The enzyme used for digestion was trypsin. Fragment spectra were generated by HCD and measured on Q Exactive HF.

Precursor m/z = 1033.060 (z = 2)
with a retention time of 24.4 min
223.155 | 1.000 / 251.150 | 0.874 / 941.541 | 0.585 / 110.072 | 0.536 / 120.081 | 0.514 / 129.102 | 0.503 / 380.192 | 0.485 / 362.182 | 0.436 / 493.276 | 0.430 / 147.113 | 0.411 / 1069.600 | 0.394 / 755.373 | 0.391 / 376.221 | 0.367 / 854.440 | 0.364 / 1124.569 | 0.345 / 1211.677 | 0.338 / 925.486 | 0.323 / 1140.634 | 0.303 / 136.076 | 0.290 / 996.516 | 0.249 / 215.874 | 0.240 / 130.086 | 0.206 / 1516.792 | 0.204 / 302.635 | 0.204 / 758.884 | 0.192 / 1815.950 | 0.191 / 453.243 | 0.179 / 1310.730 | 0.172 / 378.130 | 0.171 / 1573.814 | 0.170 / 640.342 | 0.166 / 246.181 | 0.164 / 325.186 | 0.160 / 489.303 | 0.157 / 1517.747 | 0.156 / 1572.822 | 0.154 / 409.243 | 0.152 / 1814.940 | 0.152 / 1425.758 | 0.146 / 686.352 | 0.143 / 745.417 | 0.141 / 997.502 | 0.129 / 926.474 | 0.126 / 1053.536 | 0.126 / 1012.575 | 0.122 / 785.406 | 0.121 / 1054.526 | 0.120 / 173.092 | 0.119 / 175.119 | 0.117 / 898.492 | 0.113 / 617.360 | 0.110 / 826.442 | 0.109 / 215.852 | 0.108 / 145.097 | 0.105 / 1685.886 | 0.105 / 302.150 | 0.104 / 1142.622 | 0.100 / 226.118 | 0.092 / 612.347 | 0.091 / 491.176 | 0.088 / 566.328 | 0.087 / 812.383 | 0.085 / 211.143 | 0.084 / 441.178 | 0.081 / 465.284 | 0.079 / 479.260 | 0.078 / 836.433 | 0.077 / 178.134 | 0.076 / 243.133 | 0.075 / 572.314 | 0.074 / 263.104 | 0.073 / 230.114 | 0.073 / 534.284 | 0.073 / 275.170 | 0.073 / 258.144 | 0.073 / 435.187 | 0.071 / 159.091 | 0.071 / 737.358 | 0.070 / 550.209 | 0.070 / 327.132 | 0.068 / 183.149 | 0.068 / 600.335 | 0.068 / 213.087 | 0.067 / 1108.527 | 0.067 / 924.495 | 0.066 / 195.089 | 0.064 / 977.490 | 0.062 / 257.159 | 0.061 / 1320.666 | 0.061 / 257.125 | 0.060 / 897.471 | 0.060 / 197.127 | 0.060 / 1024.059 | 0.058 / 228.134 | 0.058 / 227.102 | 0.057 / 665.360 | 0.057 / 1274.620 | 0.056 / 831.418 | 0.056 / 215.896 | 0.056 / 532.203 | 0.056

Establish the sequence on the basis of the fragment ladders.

At charge 2+, a precursor m/z of 1033.060 gives a neutral mass of 2064.105 Da.

The y series goes from the C-terminus, and its starting value is water plus a proton (19.018):
y1 147.113: +128.095 = K
y2 275.170: +128.057 = Q
y3 376.221: +101.051 = T
y4 489.303: +113.082 = L/I
y5 617.360: +128.057 = Q
y6 745.417: +128.057 = Q
y8 941.541: +196.124 = possibly P + V (order not shown)
y9 1012.575: +71.034 = A
y10 1069.600: +57.025 = G
y11 1140.634: +71.034 = A
y12 1211.677: +71.043 = A
y13 1310.730: +99.053 = V
y14 1425.758: +115.028 = D
y15 1572.822: +147.064 = F
y17 1814.940: +242.118 = possibly E + L/I, or K + N, or N + Q (order not shown)
From the last y ion up to MH+: 250.17 = unidentified residues

b ions: N-terminus first, starting mass one proton (1.007):
b2 251.150: +250.143 = possibly H + L/I (order not shown)
b3 380.192: +129.042 = E
b4 493.276: +113.084 = L/I
b5 640.342: +147.066 = F
b6 755.373: +115.031 = D
b7 854.440: +99.067 = V
b8 925.486: +71.046 = A
b9 996.516: +71.030 = A
b10 1053.536: +57.020 = G
b11 1124.569: +71.033 = A

What the steps support is [250.143 Da]ELFDVAAGA[196.124 Da]QQLTQK; they leave the rest open. Mass does not tell L from I, so L stands for either.

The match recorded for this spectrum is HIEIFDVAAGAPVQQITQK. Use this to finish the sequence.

HI weighs 250.143, for the gap of 250.143.
PV weighs 196.121, for the gap of 196.124.
Calculated mass 2064.100 Da; observed 2064.105 Da.

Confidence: 0.99
Ions assigned:
H immonium	110.072
F immonium	120.081
y1-H2O	129.102
y1-NH3	130.086
y1	147.113
int. PV	197.127
a2	223.155
int. GAP	226.118
int. VQ	228.134
int. TQ	230.114
int. IE	243.133
b2	251.150
int. QQ	257.125
y2-H2O	257.159
y2-NH3	258.144
int. FD	263.104
y2	275.170
int. PVQ	325.186
b3-H2O	362.182
y3	376.221
b3	380.192
int. PVQQ	453.243
a4	465.284
y4	489.303
b4	493.276
int. PVQQI	566.328
y5-NH3	600.335
a5	612.347
y5	617.360
b5	640.342
b6-H2O	737.358
y6	745.417
b6	755.373
a7	826.442
b7-H2O	836.433
b7	854.440
b8	925.486
y8	941.541
b9	996.516
y9	1012.575
p-H2O++	1024.059
b10	1053.536
y10	1069.600
b11	1124.569
y11	1140.634
y12	1211.677
y13	1310.730
y14	1425.758
y15	1572.822
y15 iso1	1573.814
y17	1814.940
y17 iso1	1815.950